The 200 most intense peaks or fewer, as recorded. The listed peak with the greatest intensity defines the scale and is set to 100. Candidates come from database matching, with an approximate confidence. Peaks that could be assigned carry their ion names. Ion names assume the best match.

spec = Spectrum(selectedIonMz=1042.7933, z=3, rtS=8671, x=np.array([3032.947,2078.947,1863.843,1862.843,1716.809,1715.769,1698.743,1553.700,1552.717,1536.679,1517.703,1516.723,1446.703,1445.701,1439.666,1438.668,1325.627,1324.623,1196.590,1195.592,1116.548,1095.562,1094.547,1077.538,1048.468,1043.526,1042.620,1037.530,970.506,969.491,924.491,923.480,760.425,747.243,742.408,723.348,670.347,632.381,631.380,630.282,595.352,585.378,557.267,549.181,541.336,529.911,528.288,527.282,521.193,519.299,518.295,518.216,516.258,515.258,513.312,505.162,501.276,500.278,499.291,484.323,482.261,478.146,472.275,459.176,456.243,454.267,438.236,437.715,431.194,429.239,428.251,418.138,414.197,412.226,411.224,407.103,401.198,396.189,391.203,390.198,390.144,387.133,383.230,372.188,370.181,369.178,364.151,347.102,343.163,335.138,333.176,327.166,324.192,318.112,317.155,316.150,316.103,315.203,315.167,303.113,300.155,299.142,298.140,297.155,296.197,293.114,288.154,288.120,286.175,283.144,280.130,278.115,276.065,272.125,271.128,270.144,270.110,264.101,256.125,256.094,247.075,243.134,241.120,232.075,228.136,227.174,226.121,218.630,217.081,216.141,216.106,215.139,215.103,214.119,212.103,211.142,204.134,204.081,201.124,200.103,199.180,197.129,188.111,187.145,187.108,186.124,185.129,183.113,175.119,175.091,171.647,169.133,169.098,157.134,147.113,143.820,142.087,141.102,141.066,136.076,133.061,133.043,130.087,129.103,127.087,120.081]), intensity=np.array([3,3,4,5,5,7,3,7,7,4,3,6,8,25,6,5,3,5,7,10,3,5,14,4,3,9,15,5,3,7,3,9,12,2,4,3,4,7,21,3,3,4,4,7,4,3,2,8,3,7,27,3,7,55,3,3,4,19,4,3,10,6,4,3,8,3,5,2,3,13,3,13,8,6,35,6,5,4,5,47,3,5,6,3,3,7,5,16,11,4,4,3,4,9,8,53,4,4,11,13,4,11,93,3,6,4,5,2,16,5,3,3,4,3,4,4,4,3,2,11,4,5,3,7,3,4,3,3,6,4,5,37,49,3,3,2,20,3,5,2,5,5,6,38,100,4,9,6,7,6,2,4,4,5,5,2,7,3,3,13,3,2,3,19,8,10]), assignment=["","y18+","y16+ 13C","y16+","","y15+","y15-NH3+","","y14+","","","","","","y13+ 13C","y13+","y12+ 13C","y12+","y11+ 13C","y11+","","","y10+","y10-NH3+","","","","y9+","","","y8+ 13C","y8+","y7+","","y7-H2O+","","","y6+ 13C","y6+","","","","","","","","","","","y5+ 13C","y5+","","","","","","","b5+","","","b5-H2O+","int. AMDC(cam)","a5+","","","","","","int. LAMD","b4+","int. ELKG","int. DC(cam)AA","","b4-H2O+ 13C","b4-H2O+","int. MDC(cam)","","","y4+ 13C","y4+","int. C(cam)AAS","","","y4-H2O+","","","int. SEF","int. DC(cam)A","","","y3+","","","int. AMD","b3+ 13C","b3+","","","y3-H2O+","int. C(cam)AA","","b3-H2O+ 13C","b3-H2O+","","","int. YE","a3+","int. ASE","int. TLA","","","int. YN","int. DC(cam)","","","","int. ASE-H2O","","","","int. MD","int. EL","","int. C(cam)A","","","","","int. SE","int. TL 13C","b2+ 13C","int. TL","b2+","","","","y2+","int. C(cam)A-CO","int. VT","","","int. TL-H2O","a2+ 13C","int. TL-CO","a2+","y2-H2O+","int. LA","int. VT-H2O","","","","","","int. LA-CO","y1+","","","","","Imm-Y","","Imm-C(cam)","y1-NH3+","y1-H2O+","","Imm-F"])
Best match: DVTLAMDC(cam)AASEFYNNETGNYELKGEGK
Confidence: 99%
Mods: carbamidomethylation on C8 | Chemical formula: C132H200N34O50S2 | Monoisotopic mass: 3125.3594 Da | Error: -0.4 ppm | Cleavages seen: 21 of 27 | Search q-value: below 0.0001 | Taxon: Proteus mirabilis | Measured neutral mass: 3125.358 Da
Probably co-isolated: ILGGDLAPTSGNVFLDPNER [z=2] - y1+ 175.119, b2+ 227.174, b5+ 456.243, y4+ 515.258, y5+ 630.282, y13+ 1445.701

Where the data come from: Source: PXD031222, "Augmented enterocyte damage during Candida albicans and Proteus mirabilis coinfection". The study's record names Candida albicans and Proteus mirabilis HI4320. Conditions of this sample: strain: HI4320; medium: KBM cell culture medium; treatment: none (unconditioned medium); time: 5 h. The proteins were cleaved with trypsin. The instrument in this experiment was Q Exactive HF.